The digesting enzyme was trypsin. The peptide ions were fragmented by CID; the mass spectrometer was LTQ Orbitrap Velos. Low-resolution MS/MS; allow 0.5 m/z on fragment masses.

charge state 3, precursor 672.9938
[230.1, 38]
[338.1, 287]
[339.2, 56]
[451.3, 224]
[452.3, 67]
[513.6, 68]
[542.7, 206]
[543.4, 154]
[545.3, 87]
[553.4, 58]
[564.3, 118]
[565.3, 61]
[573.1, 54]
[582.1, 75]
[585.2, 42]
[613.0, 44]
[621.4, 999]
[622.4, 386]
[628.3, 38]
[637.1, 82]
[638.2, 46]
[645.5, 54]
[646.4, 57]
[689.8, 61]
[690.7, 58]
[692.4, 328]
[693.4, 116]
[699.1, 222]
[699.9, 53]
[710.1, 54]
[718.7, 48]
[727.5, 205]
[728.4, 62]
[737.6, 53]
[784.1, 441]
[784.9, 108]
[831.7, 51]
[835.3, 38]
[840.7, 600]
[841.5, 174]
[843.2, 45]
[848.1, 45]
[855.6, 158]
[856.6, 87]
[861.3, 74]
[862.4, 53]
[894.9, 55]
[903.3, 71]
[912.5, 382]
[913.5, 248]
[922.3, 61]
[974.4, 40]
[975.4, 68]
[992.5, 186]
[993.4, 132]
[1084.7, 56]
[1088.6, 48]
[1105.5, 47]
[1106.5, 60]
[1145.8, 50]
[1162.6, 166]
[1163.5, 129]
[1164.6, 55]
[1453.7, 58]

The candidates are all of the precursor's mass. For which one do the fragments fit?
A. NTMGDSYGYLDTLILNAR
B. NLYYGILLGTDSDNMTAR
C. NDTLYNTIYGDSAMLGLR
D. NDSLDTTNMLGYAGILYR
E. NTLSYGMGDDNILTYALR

Answer: D
Matched b and y ions: 1 for A, 0 for B, 3 for C, 17 for D and 0 for E.

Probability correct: 0.99
Fragment ions:
230.1	b2
338.1	y2
451.3	y3
452.3	y3 13C
513.6	y9(2+)
545.3	b5
553.4	b10(2+)
564.3	y4
621.4	y5
622.4	y5 13C
628.3	b6-H2O
646.4	b6
689.8	b13-H2O(2+)
692.4	y6
693.4	y6 13C
699.1	b13(2+)
727.5	b14(2+)
784.1	b15(2+)
840.7	b16(2+)
855.6	y7
856.6	y7 13C
861.3	b8
912.5	y8
913.5	y8 13C
974.4	b9-H2O
975.4	b9-NH3
992.5	b9
993.4	b9 13C
1105.5	b10
1162.6	b11
1163.5	b11 13C
1453.7	b14